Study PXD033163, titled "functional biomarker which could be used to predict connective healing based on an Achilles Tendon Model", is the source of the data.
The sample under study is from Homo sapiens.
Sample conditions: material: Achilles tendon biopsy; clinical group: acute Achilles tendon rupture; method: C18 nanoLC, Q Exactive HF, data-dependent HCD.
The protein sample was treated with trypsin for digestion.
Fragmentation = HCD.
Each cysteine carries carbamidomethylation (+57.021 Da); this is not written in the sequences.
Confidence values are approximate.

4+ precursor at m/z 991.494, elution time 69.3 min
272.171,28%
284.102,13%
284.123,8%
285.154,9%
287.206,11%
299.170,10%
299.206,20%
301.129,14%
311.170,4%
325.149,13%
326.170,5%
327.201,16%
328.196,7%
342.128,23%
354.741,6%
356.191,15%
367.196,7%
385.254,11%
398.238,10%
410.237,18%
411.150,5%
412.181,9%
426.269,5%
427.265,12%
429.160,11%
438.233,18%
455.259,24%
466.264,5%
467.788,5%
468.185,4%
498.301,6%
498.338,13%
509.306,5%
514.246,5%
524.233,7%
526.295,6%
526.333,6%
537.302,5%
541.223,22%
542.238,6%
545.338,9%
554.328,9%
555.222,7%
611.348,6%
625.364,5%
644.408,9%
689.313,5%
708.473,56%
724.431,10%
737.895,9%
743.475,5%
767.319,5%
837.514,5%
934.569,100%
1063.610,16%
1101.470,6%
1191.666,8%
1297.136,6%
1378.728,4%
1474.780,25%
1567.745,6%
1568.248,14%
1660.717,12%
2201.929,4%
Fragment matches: no ion series assigned
Proposed peptides: unknown
Precursor neutral mass: 3961.947 Da